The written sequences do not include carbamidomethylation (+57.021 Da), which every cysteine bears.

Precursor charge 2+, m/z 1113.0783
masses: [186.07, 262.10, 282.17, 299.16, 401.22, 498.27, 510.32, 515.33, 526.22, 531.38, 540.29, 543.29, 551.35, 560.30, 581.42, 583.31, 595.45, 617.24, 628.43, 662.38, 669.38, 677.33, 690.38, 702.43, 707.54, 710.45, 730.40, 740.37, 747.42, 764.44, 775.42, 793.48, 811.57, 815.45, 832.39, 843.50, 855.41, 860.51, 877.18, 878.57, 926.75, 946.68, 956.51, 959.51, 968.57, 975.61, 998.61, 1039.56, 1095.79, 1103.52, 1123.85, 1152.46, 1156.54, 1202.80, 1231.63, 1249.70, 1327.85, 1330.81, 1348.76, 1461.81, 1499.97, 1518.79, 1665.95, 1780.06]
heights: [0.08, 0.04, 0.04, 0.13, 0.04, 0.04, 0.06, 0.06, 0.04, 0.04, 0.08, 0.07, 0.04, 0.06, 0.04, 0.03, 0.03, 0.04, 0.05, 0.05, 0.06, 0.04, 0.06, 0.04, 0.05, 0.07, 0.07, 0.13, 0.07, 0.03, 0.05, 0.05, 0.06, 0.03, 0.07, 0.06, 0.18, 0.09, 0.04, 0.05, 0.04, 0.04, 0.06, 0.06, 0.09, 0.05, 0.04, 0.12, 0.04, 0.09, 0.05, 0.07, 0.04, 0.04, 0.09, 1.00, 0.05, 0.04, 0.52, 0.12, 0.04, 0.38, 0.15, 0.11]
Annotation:
m/z 186.07: b2
m/z 282.17: b3-NH3
m/z 299.16: b3
m/z 540.29: y4
m/z 543.29: b5-NH3
m/z 560.30: b5
m/z 669.38: y5
m/z 690.38: b6-NH3
m/z 740.37: y6
m/z 747.42: b7-NH3
m/z 764.44: b7
m/z 855.41: y7
m/z 860.51: b8-NH3
m/z 959.51: b9-NH3
m/z 968.57: y8
m/z 1039.56: y9
m/z 1152.46: y10
m/z 1231.63: y11-H2O
m/z 1249.70: y11
m/z 1330.81: y12-H2O
m/z 1348.76: y12
m/z 1461.81: y13
m/z 1518.79: y14
m/z 1665.95: y15
m/z 1780.06: y16
Candidate: ANLFNFGIVPLAIDAETYEK
Reliability: firm, 99%
PTMs: none | Precursor mass error: +0.2 ppm | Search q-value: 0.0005 | Precursor neutral mass: 2224.142 Da | Order taken from the database: A1-N2, T17-K20

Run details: Conditions of this sample: run type: fraction series; organism: Candidatus Nanohaloarchaeum antarcticus with Halorubrum lacusprofundi (enrichment co-culture); material: cells (whole cell protein extract); extract: SDS-PAGE gel slice, in-gel trypsin digest; fraction: gel slice 52-95 kDa. Protease for the digest: trypsin. Acquisition instrument: Orbitrap Fusion Lumos. The fragment scans are low resolution (about ±0.5 m/z).